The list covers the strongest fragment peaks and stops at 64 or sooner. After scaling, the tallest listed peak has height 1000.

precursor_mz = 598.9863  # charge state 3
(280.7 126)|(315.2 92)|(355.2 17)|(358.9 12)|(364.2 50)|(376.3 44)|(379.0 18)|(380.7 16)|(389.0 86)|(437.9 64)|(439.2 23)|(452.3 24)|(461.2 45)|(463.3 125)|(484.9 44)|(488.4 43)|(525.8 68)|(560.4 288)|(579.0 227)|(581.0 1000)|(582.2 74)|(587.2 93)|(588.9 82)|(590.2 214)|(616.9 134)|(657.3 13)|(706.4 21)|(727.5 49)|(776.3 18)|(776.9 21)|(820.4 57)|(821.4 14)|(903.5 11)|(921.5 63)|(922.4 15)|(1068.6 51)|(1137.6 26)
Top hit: [TMT6plex]-IYISNTFS[Phospho]PSK[TMT6plex]
ID confidence: confident
Modified residues: a TMT 6/10/11-plex tag on the N-terminus, phosphorylation on S8 and a TMT 6/10/11-plex tag on K11; Theoretical neutral mass: 1793.9370 Da; Mass error: +0.0 ppm; Explained intensity: 41%; Protein: SWI/SNF-related matrix-associated actin-dependent regulator of chromatin subfamily D member 2 (SMARCD2, Q92925); Taxon: Homo sapiens; Neutral mass: 1793.937 Da
Fragment ions:
- 280.7: y3++
- 315.2: y4-H3PO4++ or a1
- 364.2: y4++
- 376.3: y1
- 389.0: y5-H3PO4++
- 437.9: y5++
- 439.2: y6-H3PO4++
- 452.3: b6-H2O++
- 461.2: b6++
- 463.3: y2
- 525.8: b7-H2O++
- 560.4: y3
- 588.9: y8++
- 706.4: b4
- 820.4: b5
- 821.4: b5 iso1
- 921.5: b6
- 922.4: b6 iso1
- 1068.6: b7
- 1137.6: b8-H3PO4

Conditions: The analysed material came from Homo sapiens. Sample details: strain: ALL-5 primary acute lymphoblastic leukemia cells; material: cells (G1 phase, elutriated); health: acute lymphoblastic leukemia; medium: Iscove's Modified Dulbecco's Medium with supplements; extract: phosphopeptide enriched (TiO2 and Fe-NTA). Proteins were subjected to digestion with trypsin. Instrument | Orbitrap Fusion Lumos. Fragment tolerance: 0.5 m/z.